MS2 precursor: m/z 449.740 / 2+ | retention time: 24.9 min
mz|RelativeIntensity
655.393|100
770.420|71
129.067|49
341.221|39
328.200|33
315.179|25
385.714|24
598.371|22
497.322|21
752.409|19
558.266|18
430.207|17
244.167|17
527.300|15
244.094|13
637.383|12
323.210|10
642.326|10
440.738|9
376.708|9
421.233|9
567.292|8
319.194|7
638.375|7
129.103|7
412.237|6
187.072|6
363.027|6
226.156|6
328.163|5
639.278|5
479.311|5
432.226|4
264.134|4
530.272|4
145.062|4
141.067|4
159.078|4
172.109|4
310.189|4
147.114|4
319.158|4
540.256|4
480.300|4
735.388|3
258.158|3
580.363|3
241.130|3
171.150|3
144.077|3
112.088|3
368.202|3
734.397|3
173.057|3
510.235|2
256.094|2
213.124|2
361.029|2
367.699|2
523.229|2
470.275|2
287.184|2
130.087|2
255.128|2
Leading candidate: GADGTRPPK, probable, 90%
Calculated mass: 897.4668 Da; Share of listed intensity explained: 84%; Bonds covered: 8 of 8; From protein: Oxidoreductase-like domain-containing protein 1 (OXLD1, Q5BKU9); Species: Homo sapiens; Order taken from the database: none
Assignments:
| m/z | ion |
|---|---|
| 147.11 | y1 +K |
| 244.17 | y2 +P |
| 341.22 | y3 +P |
| 497.32 | y4 +R |
| 598.37 | y5 +T |
| 655.39 | y6 +G |
| 328.20 | y6^2+ |
| 770.42 | y7 +D |
| 385.71 | y7^2+ |
| 421.23 | y8^2+ +A |
| 129.07 | b2 +GA |
| 244.09 | b3 +D |
| 558.27 | b6 +GTR |
| 328.16 | b7^2+ +P |
| 129.10 | y1-18 |
| 130.09 | y1-17 |
| 226.16 | y2-18 |
| 323.21 | y3-18 |
| 479.31 | y4-18 |
| 480.30 | y4-17 |
| 580.36 | y5-18 |
| 637.38 | y6-18 |
| 319.19 | y6-18^2+ |
| 752.41 | y7-18 |
| 376.71 | y7-18^2+ |
| 540.26 | b6-18 |
| 319.16 | b7-18^2+ |
| 530.27 | a6 |
| 440.74 | p-18^2+ |
| 141.07 | internal GT-18 |
| 145.06 | internal DG-28 |
| 159.08 | internal GT |
| 173.06 | internal DG |
| 187.07 | internal AD |
| 258.16 | internal TR |
| 315.18 | internal GTR |
| 430.21 | internal DGTR |
| 112.09 | Imm-R-17 |

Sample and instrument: The biological material was derived from Homo sapiens. Fragmentation was done with HCD.